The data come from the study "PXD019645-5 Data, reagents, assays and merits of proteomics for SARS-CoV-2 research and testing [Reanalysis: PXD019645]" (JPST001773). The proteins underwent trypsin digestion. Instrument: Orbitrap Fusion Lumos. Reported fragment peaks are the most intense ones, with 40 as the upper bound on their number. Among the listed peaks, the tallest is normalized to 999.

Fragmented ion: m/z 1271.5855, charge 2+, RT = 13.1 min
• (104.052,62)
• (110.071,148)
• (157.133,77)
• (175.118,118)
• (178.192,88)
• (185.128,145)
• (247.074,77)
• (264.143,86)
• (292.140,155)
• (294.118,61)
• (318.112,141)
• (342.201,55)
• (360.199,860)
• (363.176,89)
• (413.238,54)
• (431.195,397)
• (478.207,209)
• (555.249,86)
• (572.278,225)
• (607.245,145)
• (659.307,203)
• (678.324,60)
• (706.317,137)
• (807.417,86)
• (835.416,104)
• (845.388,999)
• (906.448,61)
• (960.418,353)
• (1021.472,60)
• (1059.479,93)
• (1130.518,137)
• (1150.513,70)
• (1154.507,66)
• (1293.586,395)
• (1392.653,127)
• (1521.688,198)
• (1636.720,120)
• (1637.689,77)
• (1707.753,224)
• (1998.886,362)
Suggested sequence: LAMDLPGHADEVYAVDWSPDGQR
How sure: 99%
Competing matches: n/a
Formula: C111H164N30O37S
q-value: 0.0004
Residues whose order the peaks leave open: L1-A2, M3-D4, P6-H8, P19-D20, G21-Q22
Annotated peaks: 104.052 (Imm-M), 110.071 (Imm-H), 157.133 (a2), 175.118 (y1), 185.128 (b2), 247.074 (int MD), 292.140 (int PGH), 318.112 (int AMD), 360.199 (y3), 363.176 (int PGHA), 431.195 (b4), 555.249 (y5-NH3), 572.278 (y5), 607.245 (int PGHADE), 659.307 (y6), 807.417 (a8), 835.416 (b8), 845.388 (y7), 906.448 (b9), 960.418 (y8), 1021.472 (b10), 1059.479 (y9), 1130.518 (y10), 1150.513 (b11), 1293.586 (y11), 1392.653 (y12), 1521.688 (y13), 1636.720 (y14), 1707.753 (y15), 1998.886 (y18)